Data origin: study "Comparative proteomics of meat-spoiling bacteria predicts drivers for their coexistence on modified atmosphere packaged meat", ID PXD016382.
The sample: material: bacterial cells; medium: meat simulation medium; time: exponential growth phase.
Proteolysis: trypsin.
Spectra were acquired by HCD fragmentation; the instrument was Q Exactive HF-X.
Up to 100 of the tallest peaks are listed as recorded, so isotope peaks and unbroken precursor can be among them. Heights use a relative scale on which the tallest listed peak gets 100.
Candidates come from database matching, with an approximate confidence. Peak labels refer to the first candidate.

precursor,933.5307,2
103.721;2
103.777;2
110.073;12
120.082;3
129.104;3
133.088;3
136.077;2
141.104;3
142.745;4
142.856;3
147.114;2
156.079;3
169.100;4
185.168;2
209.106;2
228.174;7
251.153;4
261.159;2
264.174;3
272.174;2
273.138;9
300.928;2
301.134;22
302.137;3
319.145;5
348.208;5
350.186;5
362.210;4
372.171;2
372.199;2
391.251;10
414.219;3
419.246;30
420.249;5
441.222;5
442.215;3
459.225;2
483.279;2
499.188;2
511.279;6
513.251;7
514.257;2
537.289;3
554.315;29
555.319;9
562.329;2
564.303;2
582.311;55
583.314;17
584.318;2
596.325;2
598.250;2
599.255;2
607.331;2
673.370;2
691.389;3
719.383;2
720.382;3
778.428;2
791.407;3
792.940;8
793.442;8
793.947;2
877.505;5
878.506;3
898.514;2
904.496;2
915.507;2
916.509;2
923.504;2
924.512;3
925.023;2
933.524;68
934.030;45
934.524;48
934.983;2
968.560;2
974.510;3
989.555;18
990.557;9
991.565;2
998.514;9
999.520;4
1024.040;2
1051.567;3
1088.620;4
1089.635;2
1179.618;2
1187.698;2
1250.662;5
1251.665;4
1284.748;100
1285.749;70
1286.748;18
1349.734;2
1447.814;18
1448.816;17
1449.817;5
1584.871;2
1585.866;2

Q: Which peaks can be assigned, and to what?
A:
mz,ion
110.07,imm. H
120.08,imm. F
136.08,imm. Y
141.10,a2
169.10,b2
251.15,internal IH
264.17,b3-18
272.17,y2
273.14,internal HY-28
301.13,internal HY
302.14,internal HY+i
348.21,internal PIH
391.25,a4
414.22,internal IHY
419.25,b4
420.25,b4+i
554.32,a5
555.32,a5+i
564.30,b5-18
582.31,b5
583.31,b5+i
584.32,b5+2i
607.33,y5
778.43,b7
792.94,y14(2+)
793.44,y14(2+)+i
793.95,y14(2+)+2i
877.51,b8
878.51,b8+i
933.52,p(2+)
934.03,p(2+)+i
934.52,p(2+)+2i
989.56,y9
990.56,y9+i
991.57,y9+2i
1088.62,y10
1187.70,y11
1284.75,y12
1285.75,y12+i
1286.75,y12+2i
1447.81,y13
1448.82,y13+i
1449.82,y13+2i
1584.87,y14
1585.87,y14+i

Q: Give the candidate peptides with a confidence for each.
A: APIHYPVVPSVVFTSPR
Confidence: very strong

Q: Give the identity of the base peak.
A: You are looking at y12 at m/z 1284.748, which corresponds to the last 12 residues (PVVPSVVFTSPR), charge 1+.

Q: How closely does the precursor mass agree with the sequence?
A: Taking 933.5173 as the calculated m/z, the error equals +14.4 ppm.

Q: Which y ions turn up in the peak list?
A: y2, y5, y9, y10, y11, y12, y13 and y14.